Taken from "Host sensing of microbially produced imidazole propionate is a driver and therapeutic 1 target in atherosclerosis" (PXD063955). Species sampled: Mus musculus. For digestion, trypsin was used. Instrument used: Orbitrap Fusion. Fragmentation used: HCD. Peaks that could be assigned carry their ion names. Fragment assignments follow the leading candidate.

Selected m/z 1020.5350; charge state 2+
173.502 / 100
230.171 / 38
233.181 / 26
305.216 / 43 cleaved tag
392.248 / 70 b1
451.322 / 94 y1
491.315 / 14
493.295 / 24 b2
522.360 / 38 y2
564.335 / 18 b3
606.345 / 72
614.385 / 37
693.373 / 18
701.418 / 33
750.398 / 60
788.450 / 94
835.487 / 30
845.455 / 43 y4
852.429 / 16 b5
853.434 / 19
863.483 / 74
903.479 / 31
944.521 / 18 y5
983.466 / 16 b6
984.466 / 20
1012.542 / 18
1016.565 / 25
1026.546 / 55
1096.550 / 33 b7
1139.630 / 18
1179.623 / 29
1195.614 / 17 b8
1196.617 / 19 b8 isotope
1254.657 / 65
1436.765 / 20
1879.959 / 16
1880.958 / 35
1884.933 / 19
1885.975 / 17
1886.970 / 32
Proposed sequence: [TMTpro]-STAC[Carbamidomethyl]QMLVC[Carbamidomethyl]YAK[TMTpro] [almost certain]
Molecular formula: C75[13C]14H148N18[15N]4O25S3
Calculated mass: 2039.0499 Da
Precursor mass error: +2.7 ppm
Share of listed intensity explained: 31%
Cleavages seen: 9 of 11
Protein match: Importin-5 (Ipo5, Q8BKC5)